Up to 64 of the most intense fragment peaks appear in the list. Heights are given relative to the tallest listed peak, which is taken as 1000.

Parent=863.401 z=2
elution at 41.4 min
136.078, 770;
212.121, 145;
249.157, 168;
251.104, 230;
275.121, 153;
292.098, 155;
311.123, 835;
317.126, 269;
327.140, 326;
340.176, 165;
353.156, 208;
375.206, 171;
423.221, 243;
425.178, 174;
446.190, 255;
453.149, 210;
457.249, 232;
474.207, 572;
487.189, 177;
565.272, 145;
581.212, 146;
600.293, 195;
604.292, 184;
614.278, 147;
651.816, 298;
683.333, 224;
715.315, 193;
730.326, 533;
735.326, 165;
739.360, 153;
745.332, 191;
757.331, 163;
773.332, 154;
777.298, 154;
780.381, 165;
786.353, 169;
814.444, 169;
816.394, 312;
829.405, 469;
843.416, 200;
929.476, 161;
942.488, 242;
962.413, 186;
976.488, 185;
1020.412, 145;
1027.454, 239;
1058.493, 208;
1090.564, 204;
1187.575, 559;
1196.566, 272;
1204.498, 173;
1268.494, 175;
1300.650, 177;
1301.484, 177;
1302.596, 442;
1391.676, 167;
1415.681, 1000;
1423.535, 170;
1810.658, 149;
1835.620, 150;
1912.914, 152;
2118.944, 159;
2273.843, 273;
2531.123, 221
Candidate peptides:
1. DPNFVKDLEEDLYE | good
Mods: none
Elemental formula: C77H112N16O29
Calculated monoisotopic mass: 1724.7781 Da
Matched intensity: 29%
Protein match: Phosphatidylinositol 4-kinase type 2-alpha (PI4K2A, Q9BTU6)
Precursor neutral mass: 1724.787 Da
Annotation: y2 +YE at 311.123, b4 at 474.207, b7 +VKD at 816.394, b8 +L at 929.476, b10 +EE at 1187.575, b11 +D at 1302.596, b12 +L at 1415.681, Imm-Y at 136.078

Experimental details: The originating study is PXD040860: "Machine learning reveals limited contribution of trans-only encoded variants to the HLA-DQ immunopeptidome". The sample material stems from Homo sapiens. The sample: run type: fraction series; strain: IHW09093; material: HLA-homozygous B lymphoblastoid cells; medium: RPMI with 15% fetal bovine serum and sodium pyruvate; extract: HLA-DQ-bound peptides (SPVL3 antibody affinity eluate); fraction: RP-HPLC fraction 26. Protease digestion: not performed. Instrument of acquisition: TripleTOF 5600.